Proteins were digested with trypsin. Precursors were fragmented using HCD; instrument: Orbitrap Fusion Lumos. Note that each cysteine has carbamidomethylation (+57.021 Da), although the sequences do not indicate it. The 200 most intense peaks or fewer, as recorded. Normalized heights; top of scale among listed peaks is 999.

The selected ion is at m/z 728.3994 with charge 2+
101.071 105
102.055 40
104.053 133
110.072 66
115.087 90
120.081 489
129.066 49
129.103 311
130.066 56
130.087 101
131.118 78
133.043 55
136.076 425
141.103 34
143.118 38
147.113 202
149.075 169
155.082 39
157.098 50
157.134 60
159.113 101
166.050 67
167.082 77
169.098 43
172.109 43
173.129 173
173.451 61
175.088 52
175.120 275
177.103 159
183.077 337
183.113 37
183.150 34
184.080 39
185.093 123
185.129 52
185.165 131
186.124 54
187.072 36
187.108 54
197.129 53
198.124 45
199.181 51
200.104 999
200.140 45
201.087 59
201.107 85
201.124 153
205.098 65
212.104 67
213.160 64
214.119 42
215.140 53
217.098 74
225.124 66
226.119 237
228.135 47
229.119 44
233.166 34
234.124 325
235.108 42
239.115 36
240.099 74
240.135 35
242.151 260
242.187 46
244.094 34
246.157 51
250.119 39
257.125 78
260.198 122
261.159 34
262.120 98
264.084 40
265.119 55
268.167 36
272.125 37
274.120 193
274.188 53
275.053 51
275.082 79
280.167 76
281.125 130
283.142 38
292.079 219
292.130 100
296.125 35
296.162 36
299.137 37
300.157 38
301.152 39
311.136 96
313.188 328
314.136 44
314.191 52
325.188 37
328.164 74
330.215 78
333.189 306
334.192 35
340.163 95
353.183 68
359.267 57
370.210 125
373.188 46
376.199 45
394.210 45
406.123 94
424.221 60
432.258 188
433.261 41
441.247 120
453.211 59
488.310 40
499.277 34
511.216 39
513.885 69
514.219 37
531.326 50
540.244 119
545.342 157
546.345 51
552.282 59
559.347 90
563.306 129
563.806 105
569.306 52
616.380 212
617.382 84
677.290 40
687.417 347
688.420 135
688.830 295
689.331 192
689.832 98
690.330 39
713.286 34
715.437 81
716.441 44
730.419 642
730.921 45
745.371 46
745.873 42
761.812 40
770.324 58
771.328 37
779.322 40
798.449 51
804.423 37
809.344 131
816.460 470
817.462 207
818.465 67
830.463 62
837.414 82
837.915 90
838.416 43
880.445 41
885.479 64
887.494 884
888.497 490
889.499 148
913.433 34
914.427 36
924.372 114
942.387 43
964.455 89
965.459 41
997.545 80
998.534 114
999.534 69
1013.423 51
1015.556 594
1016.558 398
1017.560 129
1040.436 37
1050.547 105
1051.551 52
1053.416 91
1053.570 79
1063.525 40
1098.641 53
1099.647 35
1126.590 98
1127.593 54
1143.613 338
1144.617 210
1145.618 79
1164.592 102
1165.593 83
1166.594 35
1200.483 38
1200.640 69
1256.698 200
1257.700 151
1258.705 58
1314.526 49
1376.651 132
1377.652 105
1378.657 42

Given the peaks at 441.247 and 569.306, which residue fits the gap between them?
The separation is 128.059, consistent with glutamine (Q) at residue mass 128.059.

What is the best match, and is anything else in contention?
AQLQQAEAALVSAR, near certain, 99%

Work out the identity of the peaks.
b2+	200.104
y9+	887.494
y10+	1015.556
y9+ M+1	888.497
y8+	816.460
y10+ M+1	1016.558
y7+	687.417
y11+	1143.613
b2-NH3+	183.077
b3+	313.188
y3+	333.189
y1+	175.120
internal QL	242.151
y6+	616.380
y11+ M+1	1144.617
y8+ M+1	817.462
y12+	1256.698
y4+	432.258
y5+	545.342
y12+ M+1	1257.700
y9+ M+2	889.499
y7+ M+1	688.420
internal LV-CO	185.165
y11-H2O++	563.306
y10+ M+2	1017.560
internal QLQ	370.210
b4+	441.247
y10-NH3+	998.534
y11-H2O++ M+1	563.806
immonium Q	101.071
internal VS-CO	159.113
y11-NH3+	1126.590
b2+ M+1	201.107
y6+ M+1	617.382
y10-H2O+	997.545
y11+ M+2	1145.618
internal QQ	257.125
internal QQA	328.164
y10-NH3+ M+1	999.534
y8+ M+2	818.465
internal LV	213.160
internal AL-CO	157.134
b4-NH3+	424.221
internal AE	201.087
b5-NH3+	552.282
y12+ M+2	1258.705
internal VS	187.108
y11-NH3+ M+1	1127.593
b5+	569.306
internal AL	185.129
b3+ M+1	314.191
y8-H2O+	798.449
y2+	246.157
y5+ M+1	546.345
a2+	172.109
internal VS-H2O	169.098
y4+ M+1	433.261
immonium E	102.055
b2-NH3+ M+1	184.080
internal AEA	272.125
b3-NH3+	296.162
y3+ M+1	334.192
y10-H2O++	499.277
Further peaks fit a co-eluting peptide: MCNYGDGVAEVLK [z=2] - y1+ 147.113, y2+ 260.198, b2+ 292.079, y3+ 359.267, b3+ 406.123, y4+ 488.310, y5+ 559.347, y7+ 715.437, y8+ 830.463, y10+ 1050.547, y11+ 1164.592